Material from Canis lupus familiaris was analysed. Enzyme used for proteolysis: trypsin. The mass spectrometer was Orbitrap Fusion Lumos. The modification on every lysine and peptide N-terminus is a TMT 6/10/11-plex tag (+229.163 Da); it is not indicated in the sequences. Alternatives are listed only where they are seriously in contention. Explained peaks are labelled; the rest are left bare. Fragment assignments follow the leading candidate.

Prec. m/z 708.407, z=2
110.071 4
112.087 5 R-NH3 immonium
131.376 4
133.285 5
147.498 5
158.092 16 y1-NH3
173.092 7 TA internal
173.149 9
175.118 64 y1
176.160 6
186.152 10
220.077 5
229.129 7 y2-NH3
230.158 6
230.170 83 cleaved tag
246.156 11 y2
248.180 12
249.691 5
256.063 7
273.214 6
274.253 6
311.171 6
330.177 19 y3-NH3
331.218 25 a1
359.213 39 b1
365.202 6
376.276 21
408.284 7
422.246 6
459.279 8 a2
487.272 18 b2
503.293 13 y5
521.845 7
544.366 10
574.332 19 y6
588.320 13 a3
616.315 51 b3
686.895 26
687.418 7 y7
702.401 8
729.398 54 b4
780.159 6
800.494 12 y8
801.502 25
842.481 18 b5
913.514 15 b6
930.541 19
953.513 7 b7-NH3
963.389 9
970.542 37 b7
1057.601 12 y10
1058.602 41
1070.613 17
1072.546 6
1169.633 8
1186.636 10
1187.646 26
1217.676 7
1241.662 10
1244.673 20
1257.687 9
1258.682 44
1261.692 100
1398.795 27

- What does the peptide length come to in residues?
  11 amino acid residues.

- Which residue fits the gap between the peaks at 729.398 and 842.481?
  For a gap of 113.083, the match is leucine or isoleucine (L/I), with residue mass 113.084.

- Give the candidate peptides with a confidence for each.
  EQELLAGVTAR
Estimated confidence: firm, 99%

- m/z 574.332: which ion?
  m/z 574.332 = y6; the last 6 residues (AGVTAR), charge 1+.

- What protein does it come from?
  PML nuclear body scaffold (A0A8C0Z1H2), residues 334 to 344 (shared; other genes: 6).

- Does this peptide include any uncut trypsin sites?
  No missed sites.

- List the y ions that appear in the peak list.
  y1, y2, y5, y6, y7, y8 and y10.